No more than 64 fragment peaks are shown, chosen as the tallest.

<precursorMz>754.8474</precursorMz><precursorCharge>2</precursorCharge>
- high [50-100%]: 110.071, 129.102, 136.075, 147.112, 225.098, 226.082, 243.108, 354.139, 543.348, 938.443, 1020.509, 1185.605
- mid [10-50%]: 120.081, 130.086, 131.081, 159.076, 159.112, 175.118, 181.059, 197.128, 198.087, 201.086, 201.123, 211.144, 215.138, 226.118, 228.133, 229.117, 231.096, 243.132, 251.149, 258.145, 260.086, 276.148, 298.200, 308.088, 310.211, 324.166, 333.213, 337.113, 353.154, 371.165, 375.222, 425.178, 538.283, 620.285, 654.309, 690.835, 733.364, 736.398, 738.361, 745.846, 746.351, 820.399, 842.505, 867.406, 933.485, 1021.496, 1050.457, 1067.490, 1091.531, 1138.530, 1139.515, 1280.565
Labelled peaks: y1 = 147.112, y3 = 375.222, y4 = 538.283, y6 = 738.361, y7 = 867.406, y8 = 938.443, y9 = 1067.490, y10 = 1138.530, b2 = 243.108, b3 = 371.165, y1-H2O = 129.102, y1-NH3 = 130.086, y2-H2O = 258.145, y9-NH3 = 1050.457, b2-H2O = 225.098, b2-NH3 = 226.082, b3-H2O = 353.154, b3-NH3 = 354.139, b4-NH3 = 425.178, Y immonium = 136.075
First choice: QNQAEAEAEYVEK, firm, 99%
PTMs: none | Chemical formula: C63H97N17O26 | Backbone bonds with an ion: 9 of 12 | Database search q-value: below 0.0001 | Protein match: Propionyl-CoA carboxylase beta chain, mitochondrial (pccb, Q6NWC8) | Protein positions: 493-505 | Stretches of unproven order: Q1-N2, A8-E9, V11-E12

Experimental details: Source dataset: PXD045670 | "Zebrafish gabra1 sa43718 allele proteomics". Taxonomy: Danio rerio. Sample conditions: material: whole brain homogenate. The protein sample was treated with trypsin for digestion. The instrument was Q Exactive.